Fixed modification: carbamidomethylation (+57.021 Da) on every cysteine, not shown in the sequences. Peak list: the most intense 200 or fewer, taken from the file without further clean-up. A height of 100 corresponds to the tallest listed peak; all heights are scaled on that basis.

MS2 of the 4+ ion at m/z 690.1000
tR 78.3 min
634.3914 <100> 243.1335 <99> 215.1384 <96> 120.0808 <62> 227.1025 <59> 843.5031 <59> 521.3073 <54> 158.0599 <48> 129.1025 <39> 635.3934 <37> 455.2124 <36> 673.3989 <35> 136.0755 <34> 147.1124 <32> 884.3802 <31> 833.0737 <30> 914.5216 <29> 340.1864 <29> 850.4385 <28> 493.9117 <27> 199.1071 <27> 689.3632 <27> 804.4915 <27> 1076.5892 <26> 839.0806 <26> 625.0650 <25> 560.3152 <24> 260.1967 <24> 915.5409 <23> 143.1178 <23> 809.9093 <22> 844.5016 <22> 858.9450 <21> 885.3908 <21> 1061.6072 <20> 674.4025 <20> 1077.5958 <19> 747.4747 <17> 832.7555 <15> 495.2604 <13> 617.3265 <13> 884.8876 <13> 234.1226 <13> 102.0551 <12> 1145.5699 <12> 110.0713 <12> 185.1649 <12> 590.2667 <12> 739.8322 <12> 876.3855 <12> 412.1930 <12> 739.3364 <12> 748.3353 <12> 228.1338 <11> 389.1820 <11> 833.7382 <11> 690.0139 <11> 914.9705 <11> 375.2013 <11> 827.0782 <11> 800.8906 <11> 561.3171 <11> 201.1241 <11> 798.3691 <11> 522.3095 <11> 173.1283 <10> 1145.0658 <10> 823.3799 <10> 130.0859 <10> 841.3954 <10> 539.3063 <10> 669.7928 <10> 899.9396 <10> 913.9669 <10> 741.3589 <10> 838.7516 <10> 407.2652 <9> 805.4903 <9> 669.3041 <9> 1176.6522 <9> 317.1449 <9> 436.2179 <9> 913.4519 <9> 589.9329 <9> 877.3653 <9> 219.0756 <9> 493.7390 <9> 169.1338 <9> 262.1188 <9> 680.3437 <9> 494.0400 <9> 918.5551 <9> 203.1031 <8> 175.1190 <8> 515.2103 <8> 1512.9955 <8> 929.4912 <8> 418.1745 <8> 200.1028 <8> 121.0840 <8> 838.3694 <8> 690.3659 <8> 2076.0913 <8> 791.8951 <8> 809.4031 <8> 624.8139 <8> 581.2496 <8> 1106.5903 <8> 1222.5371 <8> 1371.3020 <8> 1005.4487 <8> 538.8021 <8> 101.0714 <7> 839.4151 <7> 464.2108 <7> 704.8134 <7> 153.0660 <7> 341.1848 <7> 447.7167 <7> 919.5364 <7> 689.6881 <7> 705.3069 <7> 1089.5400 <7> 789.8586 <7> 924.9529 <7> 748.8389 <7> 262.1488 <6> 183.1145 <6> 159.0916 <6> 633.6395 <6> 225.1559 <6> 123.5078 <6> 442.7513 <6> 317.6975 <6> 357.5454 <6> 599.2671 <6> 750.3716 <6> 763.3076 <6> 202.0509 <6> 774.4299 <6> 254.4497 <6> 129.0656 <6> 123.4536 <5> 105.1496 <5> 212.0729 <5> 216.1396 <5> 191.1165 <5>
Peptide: IEPELDGSAQVTSHDASTNGLINFIK isolated at M+1 (highly likely)
PTMs: none
Calculated mass: 2755.3665 Da
Explained intensity: 38%
Source protein: Glucose-6-phosphate isomerase (GPI, P06744)
Location: 525-550
Organism: Homo sapiens
Precursor neutral mass: 2756.371 Da (M+1 peak)
Residues whose order the peaks leave open: I1-E2, E4-S8, A9-Q10, V11-N19
Peak labels: {"147.1124": "y1", "260.1967": "y2", "407.2652": "y3", "521.3073": "y4", "634.3914": "y5", "317.6975": "y5²⁺", "747.4747": "y6", "804.4915": "y7", "858.9450": "y16²⁺", "838.7516": "y24³⁺", "243.1335": "b2", "340.1864": "b3", "841.3954": "b8", "1005.4487": "b20²⁺", "129.1025": "y1-H2O", "130.0859": "y1-NH3", "750.3716": "y14-NH3²⁺", "850.4385": "y16-NH3²⁺", "913.9669": "y17-H2O²⁺", "823.3799": "b8-H2O", "215.1384": "a2", "375.2013": "internal INF", "455.2124": "internal PELD", "599.2671": "internal PELDGS", "101.0714": "imm Q", "102.0551": "imm E", "110.0713": "imm H", "120.0808": "imm F", "121.0840": "imm F isotope", "216.1396": "a2 isotope", "522.3095": "y4 isotope", "635.3934": "y5 isotope", "805.4903": "y7 isotope", "839.0806": "y24³⁺ isotope", "839.4151": "y24³⁺ 2nd isotope"}

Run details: The sample was prepared from Homo sapiens. The study asks which proteins released by acute myeloid leukemia blasts, either as soluble secreted factors or in extracellular vesicles such as exosomes, might mediate apoptosis resistance as measured by the Anti-Apoptotic Index. This part holds 10 runs in two series (A and B, five each). Recorded for this sample: clinical group: acute myeloid leukemia; method: Q Exactive LC-MS/MS. Digestion of the proteins employed trypsin. The method of fragmentation was HCD.